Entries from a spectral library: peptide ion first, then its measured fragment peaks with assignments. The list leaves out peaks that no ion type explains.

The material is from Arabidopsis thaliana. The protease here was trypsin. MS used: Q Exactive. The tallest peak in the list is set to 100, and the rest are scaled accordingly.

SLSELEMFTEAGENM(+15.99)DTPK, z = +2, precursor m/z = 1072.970
173.13   15 a2
199.07   5 SE-H2O internal
201.12   18 b2
217.08   15 SE internal
226.15   5 y2-H2O
243.13   13 EL internal
244.16   30 y2
270.14   11 b3-H2O
288.15   9 b3
312.15   9 LSE-H2O internal
330.16   25 LSE internal
345.21   11 y3
399.19   33 b4-H2O
417.20   24 b4
459.21   12 SELE internal
460.24   4 y4
512.27   20 b5-H2O
530.28   17 b5
590.25   6 y5-NH3
607.27   8 y5
631.33   6 a6
641.31   27 b6-H2O
657.31   7 y6-CH4SO
659.33   22 b6
721.32   20 y6
772.35   8 b7-H2O
790.35   11 b7
843.38   24 y8-CH4SO
850.36   14 y7
907.38   72 y8
914.42   24 y9-CH4SO
919.42   8 b8-H2O
937.42   5 b8
978.41   68 y9
1020.47   8 b9-H2O
1043.46   14 y10-CH4SO
1089.44   9 y10-H2O
1107.46   47 y10
1144.51   32 y11-CH4SO
1190.49   9 y11-H2O
1208.50   100 y11
1291.57   37 y12-CH4SO
1337.56   15 y12-H2O
1355.57   92 y12
1422.62   32 y13-CH4SO
1468.59   9 y13-H2O
1486.61   85 y13
1597.65   14 y14-H2O
1615.65   69 y14
1728.74   19 y15
Confidence: confident